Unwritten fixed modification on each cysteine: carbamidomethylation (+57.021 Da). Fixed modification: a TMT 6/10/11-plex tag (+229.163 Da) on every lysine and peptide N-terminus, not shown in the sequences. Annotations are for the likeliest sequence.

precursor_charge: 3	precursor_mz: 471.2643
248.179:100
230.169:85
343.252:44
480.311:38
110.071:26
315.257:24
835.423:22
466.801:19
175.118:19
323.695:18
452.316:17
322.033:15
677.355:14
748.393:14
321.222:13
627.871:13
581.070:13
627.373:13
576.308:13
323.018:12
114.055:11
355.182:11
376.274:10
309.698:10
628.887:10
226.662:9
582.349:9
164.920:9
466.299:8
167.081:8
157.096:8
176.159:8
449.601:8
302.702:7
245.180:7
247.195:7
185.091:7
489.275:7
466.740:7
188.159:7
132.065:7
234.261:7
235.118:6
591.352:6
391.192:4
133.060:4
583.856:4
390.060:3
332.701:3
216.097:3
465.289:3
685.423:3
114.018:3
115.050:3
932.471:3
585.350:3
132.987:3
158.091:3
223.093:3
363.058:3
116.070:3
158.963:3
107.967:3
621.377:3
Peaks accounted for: 175.12 = y1 +R; 489.28 = y4 +SQV; 576.31 = y5 +S; 677.36 = y6 +T; 748.39 = y7 +A; 835.42 = y8 +S; 932.47 = y9 +P; 466.74 = y9²⁺; 343.25 = b1 +L; 480.31 = b2 +H; 332.70 = b4²⁺ +PS; 158.09 = y1-NH3; 323.70 = b4-H2O²⁺; 315.26 = a1; 452.32 = a2; 110.07 = immonium H; 230.17 = intact tag
Match: LHPSATSSQVR
Match probability: 99%
Close rivals: none
Elemental formula: C57[13C]4H103N18[15N]O19
Error: -5.1 ppm
Matched intensity: 45%
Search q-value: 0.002
Source protein: RAD51-associated protein 1 (Rad51ap1, Q8C551)
Measured neutral mass: 1410.771 Da
Order taken from the database: S8-V10

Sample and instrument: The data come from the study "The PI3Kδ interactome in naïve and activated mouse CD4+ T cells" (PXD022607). In terms of species, the sample is from Mus musculus. Affinity purification of biotin-tagged PI3K p110δ from primary mouse CD4+ T cells, compared with control purifications from BirA-only mice, identifies the p110δ interactome. Purifications from unstimulated and TCR-stimulated cells were compared, and the interactome of naïve CD4+ T cells was compared with that of IL-2-expanded T cell blasts. Three independent experiments were TMT10plex-labelled and pooled. The digest was prepared with trypsin. Recorded with HCD fragmentation (instrument: Q Exactive Plus).